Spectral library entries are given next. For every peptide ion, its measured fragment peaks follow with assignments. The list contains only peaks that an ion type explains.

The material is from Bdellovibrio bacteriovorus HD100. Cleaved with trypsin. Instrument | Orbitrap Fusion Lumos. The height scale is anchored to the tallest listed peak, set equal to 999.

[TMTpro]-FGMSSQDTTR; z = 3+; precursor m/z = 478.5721
175.119 172 y1
216.098 27 int(SQ)
259.140 41 y2-NH3
276.166 62 y2
301.648 53 y5-H2O^2
305.214 106 tag ion
377.214 282 y3
424.288 69 a1
452.283 282 b1
492.240 409 y4
509.304 999 b2
602.287 32 y5-H2O
603.272 232 y5-NH3
612.349 156 a3
620.299 223 y5
640.345 317 b3
707.332 234 y6
709.364 121 b4-H2O
727.375 87 b4
794.361 192 y7
796.398 59 b5-H2O
814.409 15 b5
Assignment confidence: 99%

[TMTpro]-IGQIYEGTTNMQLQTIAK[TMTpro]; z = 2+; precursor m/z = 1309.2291
390.304 279 a1
418.297 771 b1
451.320 885 y1
475.319 245 b2
522.356 999 y2
603.378 640 b3
635.440 383 y3
688.466 218 a4
716.461 740 b4
736.486 500 y4
864.548 361 y5
879.527 422 b5
977.635 248 y6
1008.569 436 b6
1065.585 211 b7
1105.685 149 y7
1166.644 129 b8
1381.716 252 b10
Assignment confidence: 99%

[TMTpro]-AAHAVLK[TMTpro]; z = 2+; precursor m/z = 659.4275
209.103 54 int(AH)
280.141 81 int(AHA)
305.213 261 tag ion
308.172 82 int(HAV)
348.258 202 a1
376.251 822 b1
419.294 90 a2
447.289 690 b2
451.320 999 y1
556.352 327 a3
564.404 897 y2
584.347 841 b3
627.392 216 a4
650.422 263 p-H2O^2
655.384 876 b4
663.473 623 y3
726.461 136 a5
734.509 735 y4
754.452 984 b5
839.543 96 a6
867.536 584 b6
871.567 597 y5
942.607 307 y6
Assignment confidence: 99%

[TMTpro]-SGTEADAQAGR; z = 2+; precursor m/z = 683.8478
286.151 77 y3-NH3
392.243 53 b1
502.273 999 y5
674.844 178 p-H2O^2
679.358 149 b4
688.337 191 y7
750.395 61 b5
865.422 382 b6
918.436 48 y9
936.456 110 b7
975.453 83 y10
Assignment confidence: 99%

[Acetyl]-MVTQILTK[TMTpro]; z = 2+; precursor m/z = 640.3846
201.123 70 int(VT)
230.113 318 int(TQ)
273.126 573 b2
305.215 237 tag ion
311.172 105 int(VTQ-H2O)
329.183 168 int(VTQ)
343.198 68 int(TQI)
356.163 406 b3-H2O
374.173 266 b3
451.319 794 y1
484.220 91 b4-H2O
502.233 144 b4
552.367 999 y2
615.311 92 b5
647.436 83 y3-H2O
665.451 815 y3
778.533 343 y4
906.595 115 y5
Assignment confidence: 99%